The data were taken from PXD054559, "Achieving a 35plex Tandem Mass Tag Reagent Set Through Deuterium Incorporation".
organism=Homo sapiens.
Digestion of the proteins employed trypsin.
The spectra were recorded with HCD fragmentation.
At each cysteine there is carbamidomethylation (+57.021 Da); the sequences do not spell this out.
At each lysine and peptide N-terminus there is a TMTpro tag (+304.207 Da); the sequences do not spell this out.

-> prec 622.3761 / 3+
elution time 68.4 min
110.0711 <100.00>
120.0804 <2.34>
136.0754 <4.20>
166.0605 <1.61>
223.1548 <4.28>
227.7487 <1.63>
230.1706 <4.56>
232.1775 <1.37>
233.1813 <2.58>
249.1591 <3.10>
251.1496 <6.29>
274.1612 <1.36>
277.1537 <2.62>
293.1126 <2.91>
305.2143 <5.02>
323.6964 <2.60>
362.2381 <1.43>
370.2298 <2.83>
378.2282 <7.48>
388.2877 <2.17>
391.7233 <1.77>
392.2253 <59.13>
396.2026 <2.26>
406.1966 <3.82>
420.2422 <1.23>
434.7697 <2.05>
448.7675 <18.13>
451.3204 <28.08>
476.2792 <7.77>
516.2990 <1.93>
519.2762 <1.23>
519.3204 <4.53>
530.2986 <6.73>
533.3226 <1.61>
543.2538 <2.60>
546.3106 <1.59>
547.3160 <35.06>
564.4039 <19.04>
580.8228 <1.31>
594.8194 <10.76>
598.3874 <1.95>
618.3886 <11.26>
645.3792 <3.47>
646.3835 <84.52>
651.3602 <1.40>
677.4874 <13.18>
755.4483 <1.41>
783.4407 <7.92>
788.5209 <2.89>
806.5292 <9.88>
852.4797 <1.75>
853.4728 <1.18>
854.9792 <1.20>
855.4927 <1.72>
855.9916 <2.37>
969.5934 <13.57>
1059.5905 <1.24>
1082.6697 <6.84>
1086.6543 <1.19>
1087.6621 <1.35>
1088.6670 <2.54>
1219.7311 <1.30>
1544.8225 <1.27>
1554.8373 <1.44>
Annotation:
* 451.3204 = y1
* 564.4039 = y2
* 677.4874 = y3
* 806.5292 = y4
* 969.5934 = y5
* 1082.6697 = y6
* 1219.7311 = y7
* 362.2381 = b1
* 476.2792 = b2
* 547.3160 = b3
* 646.3835 = b4
* 783.4407 = b5
* 392.2253 = b5++
* 448.7675 = b6++
* 1059.5905 = b7
* 530.2986 = b7++
* 594.8194 = b8++
* 651.3602 = b9++
* 788.5209 = y4-H2O
* 519.3204 = a3
* 618.3886 = a4
* 755.4483 = a5
* 223.1548 = internal HL-CO
* 249.1591 = internal LY-CO
* 251.1496 = internal HL
* 277.1537 = internal LY
* 293.1126 = internal YE
* 406.1966 = internal LYE
* 543.2538 = internal HLYE
* 110.0711 = immonium H
* 136.0754 = immonium Y
* 305.2143 = cleaved tag
Rank 1: GNAVHLYELLK (prob. 99%)
Mods: only the fixed ones | Formula: C74[13C]14H143N17[15N]4O22 | Calculated monoisotopic mass: 1864.1068 Da | Error: -0.2 ppm | Bonds covered: 10 of 10 | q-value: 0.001 | Order not fixed by the main ion series: none